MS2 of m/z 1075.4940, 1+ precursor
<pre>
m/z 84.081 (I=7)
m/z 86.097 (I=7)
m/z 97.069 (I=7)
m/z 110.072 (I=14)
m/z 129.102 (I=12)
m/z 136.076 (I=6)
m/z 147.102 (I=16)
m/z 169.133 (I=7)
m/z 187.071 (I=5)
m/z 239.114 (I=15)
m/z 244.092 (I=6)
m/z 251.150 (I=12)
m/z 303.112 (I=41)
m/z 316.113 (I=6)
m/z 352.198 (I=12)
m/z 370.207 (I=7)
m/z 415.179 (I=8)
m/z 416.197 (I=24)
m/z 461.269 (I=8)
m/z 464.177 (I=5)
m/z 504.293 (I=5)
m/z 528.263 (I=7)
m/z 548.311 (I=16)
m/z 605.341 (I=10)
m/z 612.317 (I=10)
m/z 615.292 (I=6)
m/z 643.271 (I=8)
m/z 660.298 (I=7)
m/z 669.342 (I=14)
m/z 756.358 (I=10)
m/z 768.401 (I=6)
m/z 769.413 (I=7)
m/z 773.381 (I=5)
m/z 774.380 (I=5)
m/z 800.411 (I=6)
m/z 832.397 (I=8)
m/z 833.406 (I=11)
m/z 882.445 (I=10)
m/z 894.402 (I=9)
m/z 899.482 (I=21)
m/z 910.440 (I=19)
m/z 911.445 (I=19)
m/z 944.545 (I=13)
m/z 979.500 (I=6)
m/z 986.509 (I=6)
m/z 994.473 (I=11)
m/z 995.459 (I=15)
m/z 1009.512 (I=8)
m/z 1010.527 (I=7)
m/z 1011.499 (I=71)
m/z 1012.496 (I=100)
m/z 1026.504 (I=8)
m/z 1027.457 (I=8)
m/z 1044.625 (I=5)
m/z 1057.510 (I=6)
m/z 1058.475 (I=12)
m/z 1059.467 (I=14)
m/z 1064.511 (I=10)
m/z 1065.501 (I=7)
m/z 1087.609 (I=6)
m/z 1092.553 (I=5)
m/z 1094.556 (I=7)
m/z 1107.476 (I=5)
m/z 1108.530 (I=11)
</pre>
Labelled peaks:
303.11 → y2 +HM[+15.9949]
416.20 → y3 +L
612.32 → y5 +PV
669.34 → y6 +G
832.40 → y7 +Y
244.09 → b2 +NE
464.18 → b4 +YG
660.30 → b6 +PV
773.38 → b7 +L
910.44 → b8 +H
239.11 → y2-CH4SO
352.20 → y3-CH4SO
605.34 → y6-CH4SO
768.40 → y7-CH4SO
643.27 → b6-NH3
756.36 → b7-NH3
882.45 → a8
86.10 → immonium L/I
110.07 → immonium H
136.08 → immonium Y
911.45 → b8 isotope
Candidate: NEYGPVLHM[+15.9949] (confidence 99%)
Molecular formula: C47H70N12O15S | Monoisotopic mass: 1074.4804 Da | Error: +5.9 ppm | Matched intensity: 32% | Cleavages seen: 6 of 8 | From protein: Pleiotropic regulator 1 (PLRG1, O43660) | Measured neutral mass: 1074.487 Da

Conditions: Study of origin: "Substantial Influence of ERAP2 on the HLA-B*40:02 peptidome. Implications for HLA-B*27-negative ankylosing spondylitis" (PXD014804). The sample under study is from Homo sapiens. Conditions of this sample: strain: HMy2.C1R transfected with HLA-B*40:02; material: B lymphoblastoid cells; extract: HLA class I-bound peptides (W6/32 immunoaffinity, acid elution). The analysis was done without digesting the sample with a protease. Acquired on Q Exactive with HCD.